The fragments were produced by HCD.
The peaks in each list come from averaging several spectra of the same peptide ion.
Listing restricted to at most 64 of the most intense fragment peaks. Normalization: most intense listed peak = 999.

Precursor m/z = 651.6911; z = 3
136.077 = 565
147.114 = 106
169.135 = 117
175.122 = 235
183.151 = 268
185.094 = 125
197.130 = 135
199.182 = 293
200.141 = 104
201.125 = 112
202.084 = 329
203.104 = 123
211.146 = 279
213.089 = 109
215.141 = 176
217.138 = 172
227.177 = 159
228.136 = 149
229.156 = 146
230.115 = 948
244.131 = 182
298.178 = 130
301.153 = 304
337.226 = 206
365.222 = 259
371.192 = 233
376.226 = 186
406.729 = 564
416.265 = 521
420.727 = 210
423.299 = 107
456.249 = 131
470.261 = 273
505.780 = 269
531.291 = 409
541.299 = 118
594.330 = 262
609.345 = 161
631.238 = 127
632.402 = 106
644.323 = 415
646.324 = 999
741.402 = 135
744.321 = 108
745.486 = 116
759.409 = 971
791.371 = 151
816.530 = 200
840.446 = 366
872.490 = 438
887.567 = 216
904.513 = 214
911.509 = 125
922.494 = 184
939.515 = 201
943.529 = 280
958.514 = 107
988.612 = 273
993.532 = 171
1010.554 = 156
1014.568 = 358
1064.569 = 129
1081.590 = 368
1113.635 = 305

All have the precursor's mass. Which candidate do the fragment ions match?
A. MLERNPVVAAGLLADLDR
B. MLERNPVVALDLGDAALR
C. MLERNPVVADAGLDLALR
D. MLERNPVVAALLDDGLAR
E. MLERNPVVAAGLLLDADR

Chosen: D (MLERNPVVAALLDDGLAR).

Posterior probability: 0.99
Peak labels:
m/z 169.135: int(PV-CO)
m/z 175.122: y1
m/z 197.130: int(PV)
m/z 199.182: int(LL-CO)
m/z 217.138: a2
m/z 227.177: int(LL)
m/z 371.192: b6++
m/z 416.265: y4
m/z 420.727: b7++
m/z 470.261: b8++
m/z 505.780: b9++
m/z 531.291: y5
m/z 541.299: b10++
m/z 644.323: b5
m/z 646.324: y6
m/z 759.409: y7
m/z 840.446: b7
m/z 872.490: y8
m/z 911.509: a8
m/z 922.494: b8-NH3
m/z 939.515: b8
m/z 943.529: y9
m/z 993.532: b9-NH3
m/z 1010.554: b9
m/z 1014.568: y10
m/z 1064.569: b10-NH3
m/z 1081.590: b10
m/z 1113.635: y11